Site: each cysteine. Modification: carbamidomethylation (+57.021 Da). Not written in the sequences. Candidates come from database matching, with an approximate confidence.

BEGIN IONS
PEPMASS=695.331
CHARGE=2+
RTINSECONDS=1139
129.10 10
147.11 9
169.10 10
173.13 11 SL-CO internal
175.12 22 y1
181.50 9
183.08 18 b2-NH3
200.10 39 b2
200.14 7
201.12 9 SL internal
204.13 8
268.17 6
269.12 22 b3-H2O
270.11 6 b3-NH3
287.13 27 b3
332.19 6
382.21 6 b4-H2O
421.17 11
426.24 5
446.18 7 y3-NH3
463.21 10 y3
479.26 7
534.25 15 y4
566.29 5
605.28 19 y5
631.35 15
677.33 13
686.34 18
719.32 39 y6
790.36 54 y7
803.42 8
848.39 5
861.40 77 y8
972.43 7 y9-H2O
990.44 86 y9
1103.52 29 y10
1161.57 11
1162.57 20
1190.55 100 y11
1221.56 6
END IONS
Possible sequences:
1. AQSLEAANAACQR (confidence 0.99)
Mods: only the fixed ones
Protein match: Histone acetyltransferase TAF1/250 (TGME49_276180, S8FAV8)
Species: Toxoplasma gondii
Observed mass: 1388.647 Da
Order not fixed by the main ion series: A1-Q2, C11-Q12

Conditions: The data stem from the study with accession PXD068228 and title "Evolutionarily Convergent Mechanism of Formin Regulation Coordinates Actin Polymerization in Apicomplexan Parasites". Sample organism: Toxoplasma gondii ME49. Digestion was done with trypsin. Acquisition instrument: Orbitrap Eclipse.